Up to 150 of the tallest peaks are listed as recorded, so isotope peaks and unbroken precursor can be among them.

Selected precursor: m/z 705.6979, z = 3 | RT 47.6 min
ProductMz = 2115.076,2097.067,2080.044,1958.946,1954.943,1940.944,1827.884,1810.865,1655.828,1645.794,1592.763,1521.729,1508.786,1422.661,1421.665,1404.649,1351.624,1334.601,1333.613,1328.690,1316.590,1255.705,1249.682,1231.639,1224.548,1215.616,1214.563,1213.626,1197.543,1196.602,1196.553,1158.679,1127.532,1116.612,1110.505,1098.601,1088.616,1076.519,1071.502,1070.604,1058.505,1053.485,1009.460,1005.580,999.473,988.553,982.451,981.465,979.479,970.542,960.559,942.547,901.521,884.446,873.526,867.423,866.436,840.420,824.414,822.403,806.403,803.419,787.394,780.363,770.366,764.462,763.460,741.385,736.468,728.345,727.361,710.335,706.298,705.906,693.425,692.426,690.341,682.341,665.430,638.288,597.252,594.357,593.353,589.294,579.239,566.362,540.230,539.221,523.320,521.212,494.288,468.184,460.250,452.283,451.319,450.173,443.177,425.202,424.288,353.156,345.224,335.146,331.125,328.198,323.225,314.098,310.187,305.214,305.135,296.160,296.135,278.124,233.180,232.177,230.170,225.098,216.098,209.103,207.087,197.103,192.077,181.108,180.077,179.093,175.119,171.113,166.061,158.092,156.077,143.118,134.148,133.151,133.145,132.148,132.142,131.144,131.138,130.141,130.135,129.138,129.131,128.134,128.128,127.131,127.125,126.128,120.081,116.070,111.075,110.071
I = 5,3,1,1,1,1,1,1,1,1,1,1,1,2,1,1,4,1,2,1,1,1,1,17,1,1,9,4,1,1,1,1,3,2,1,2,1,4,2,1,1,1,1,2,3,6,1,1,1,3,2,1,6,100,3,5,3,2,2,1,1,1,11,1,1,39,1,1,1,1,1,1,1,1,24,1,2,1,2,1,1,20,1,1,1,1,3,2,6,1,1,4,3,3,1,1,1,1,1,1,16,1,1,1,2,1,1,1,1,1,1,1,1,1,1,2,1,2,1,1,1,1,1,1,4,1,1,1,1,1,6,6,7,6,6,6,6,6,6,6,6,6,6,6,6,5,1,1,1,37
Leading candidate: [TMTpro]-FAAVAHSQDPPTEDGLR (99%)
PTMs: a TMTpro tag on the N-terminus | Calculated mass: 2114.0717 Da | Error: +0.1 ppm | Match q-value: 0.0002 | Measured neutral mass: 2114.072 Da | Stretches of unproven order: none
Ions assigned: 884.446 y8, 764.462 b5, 110.071 H immonium, 693.425 b4, 594.357 b3, 1231.639 b9, 345.224 y3, 787.394 y7, 1214.563 y11, 133.145 reporter, 134.148 reporter, 133.151 reporter, 128.128 reporter, 130.141 reporter, 127.125 reporter, 901.521 b6, 131.144 reporter, 130.135 reporter, 132.148 reporter, 131.138 reporter, 128.134 reporter, 127.131 reporter, 129.131 reporter, 523.320 b2, 132.142 reporter, 129.138 reporter, 988.553 b7, 126.128 reporter, 867.423 y8-NH3, 2115.076 p, 1213.626 b9-H2O, 1351.624 y12, 175.119 y1, 468.184 internal HSQD, 452.283 b1, 866.436 y8-H2O, 999.473 y9, 540.230 internal PPTED, 970.542 b7-H2O, 873.526 a6, 1127.532 y10, 460.250 y4, 209.103 internal AH, 690.341 y6, 665.430 a4, 225.098 internal HS, 1116.612 b8, 1098.601 b8-H2O, 1422.661 y13, 1333.613 y12-H2O, 960.559 a7, 1110.505 y10-NH3, 111.075 H immonium M+1, 566.362 a3, 181.108 internal AH-CO, 736.468 a5, 1328.690 b10, 305.214 cleaved tag, 589.294 y5, 331.125 internal SQD, 1088.616 a8, 158.092 y1-NH3, 296.135 internal AHS, 424.288 a1, 982.451 y9-NH3, 216.098 internal SQ, 425.202 internal PPTE, 770.366 y7-NH3, 443.177 internal PTED, 1197.543 y11-NH3, 120.081 F immonium, 171.113 internal AV, 1521.729 y14, 207.087 internal HS-H2O, 296.160 internal PPT, 1196.553 y11-H2O, 1404.649 y13-H2O, 143.118 internal AV-CO, 981.465 y9-H2O, 353.156 internal HSQ, 597.252 internal PPTEDG, 197.103 internal HS-CO, 278.124 internal AHS-H2O, 328.198 y3-NH3, 1655.828 b13, 1592.763 y15, 1827.884 b15, 1508.786 b12-H2O, 1645.794 y16-H2O, 335.146 internal HSQ-H2O, 1810.865 b15-NH3

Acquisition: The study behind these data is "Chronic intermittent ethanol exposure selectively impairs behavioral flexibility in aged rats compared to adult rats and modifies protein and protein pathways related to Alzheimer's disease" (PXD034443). The sample under study is from Rattus norvegicus. Experimental condition: material: hippocampus; time: young adult (8 weeks old at start); tmt mix: ethanol gavage and water gavage rats; fraction: 21. The peptides come from proteins digested with trypsin. Analysis was carried out on Q Exactive HF.